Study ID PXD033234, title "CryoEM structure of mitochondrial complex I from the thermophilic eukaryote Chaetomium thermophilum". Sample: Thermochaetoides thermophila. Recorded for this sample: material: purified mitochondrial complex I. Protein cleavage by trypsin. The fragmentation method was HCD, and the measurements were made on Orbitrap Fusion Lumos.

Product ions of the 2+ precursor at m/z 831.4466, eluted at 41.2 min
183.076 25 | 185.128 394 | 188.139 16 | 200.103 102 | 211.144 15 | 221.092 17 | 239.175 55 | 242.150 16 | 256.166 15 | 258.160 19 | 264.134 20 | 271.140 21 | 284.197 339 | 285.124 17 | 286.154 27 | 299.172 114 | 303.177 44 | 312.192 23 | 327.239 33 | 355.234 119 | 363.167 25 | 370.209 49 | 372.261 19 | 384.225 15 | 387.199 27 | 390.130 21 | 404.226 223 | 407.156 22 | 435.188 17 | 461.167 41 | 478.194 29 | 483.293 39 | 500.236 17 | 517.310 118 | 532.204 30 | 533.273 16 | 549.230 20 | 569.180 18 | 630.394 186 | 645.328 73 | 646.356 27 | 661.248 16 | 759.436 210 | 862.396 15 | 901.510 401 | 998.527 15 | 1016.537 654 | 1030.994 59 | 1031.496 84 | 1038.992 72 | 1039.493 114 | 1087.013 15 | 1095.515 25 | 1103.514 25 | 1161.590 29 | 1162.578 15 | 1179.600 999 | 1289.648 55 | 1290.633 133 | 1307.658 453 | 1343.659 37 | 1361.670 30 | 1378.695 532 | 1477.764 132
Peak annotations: 303.177 is y2; 404.226 is y3; 517.310 is y4; 630.394 is y5; 759.436 is y6; 901.510 is y8; 1016.537 is y9; 1179.600 is y10; 1307.658 is y11; 1378.695 is y12; 1477.764 is y13; 185.128 is b2; 284.197 is b3; 355.234 is b4; 483.293 is b5; 646.356 is b6; 286.154 is y2-NH3; 387.199 is y3-NH3; 998.527 is y9-H2O; 1161.590 is y10-H2O; 1162.578 is y10-NH3; 1289.648 is y11-H2O; 1290.633 is y11-NH3; 645.328 is y11-H2O^2; 1361.670 is y12-NH3; 327.239 is a4; 200.103 is int. AQ; 299.172 is int. VAQ; 363.167 is int. AQY; 407.156 is int. QYD; 478.194 is int. AQYD
Candidate peptides: {"AIVAQYDAAELITQR": "confident"}
Formula: C73H120N20O24 | Monoisotopic mass: 1660.8784 Da | Bonds covered: 11 of 14 | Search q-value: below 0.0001 | From protein: Prohibitin (CTHT_0063420, G0SEE1) | Species: Chaetomium thermophilum | Residues whose order the peaks leave open: A1-I2, Q14-R15